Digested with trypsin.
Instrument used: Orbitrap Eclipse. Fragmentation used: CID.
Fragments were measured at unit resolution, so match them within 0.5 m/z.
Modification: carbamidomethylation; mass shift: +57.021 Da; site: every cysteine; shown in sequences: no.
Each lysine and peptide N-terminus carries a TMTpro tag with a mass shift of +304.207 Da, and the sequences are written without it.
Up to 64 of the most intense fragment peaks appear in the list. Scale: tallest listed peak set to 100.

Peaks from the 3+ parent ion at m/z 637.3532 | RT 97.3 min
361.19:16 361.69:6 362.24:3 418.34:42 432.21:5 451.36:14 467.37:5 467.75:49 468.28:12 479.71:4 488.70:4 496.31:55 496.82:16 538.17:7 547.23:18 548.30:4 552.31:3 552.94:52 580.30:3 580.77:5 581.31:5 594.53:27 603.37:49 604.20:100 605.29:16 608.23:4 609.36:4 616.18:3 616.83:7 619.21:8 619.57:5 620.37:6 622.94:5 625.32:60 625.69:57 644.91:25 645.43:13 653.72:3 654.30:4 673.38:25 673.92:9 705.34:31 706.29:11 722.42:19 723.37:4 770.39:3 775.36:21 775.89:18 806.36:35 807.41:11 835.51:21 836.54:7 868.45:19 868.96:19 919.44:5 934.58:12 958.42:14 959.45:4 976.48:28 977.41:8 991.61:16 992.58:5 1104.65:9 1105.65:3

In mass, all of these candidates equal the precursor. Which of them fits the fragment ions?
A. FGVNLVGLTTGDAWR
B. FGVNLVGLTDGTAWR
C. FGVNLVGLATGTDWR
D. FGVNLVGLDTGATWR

FGVNLVGLTTGDAWR, listed as A. For the b and y ions, the match counts are 17 for A, 15 for B, 13 for C and 13 for D.

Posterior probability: 99%
Fragment ions:
y2: 361.19
b5^2+: 418.34
y3: 432.21
y8-18^2+: 451.36
b6^2+: 467.75
y9^2+: 488.70
b7^2+: 496.31
y4: 547.23
y4 isotope: 548.30
b8^2+: 552.94
a3: 580.30
b9-18^2+ or y11^2+: 594.53
b9^2+: 603.37
y5: 604.20
y5 isotope: 605.29
b3: 608.23
b10-18^2+: 644.91
b11-18^2+: 673.38
y6: 705.34
y6 isotope: 706.29
b4: 722.42
b4 isotope: 723.37
b13^2+: 775.36
y7: 806.36
y7 isotope: 807.41
b5: 835.51
b5 isotope: 836.54
b14^2+: 868.45
y8: 919.44
b6: 934.58
y9-18: 958.42
y9: 976.48
y9 isotope: 977.41
b7: 991.61
b7 isotope: 992.58
b8: 1104.65
b8 isotope: 1105.65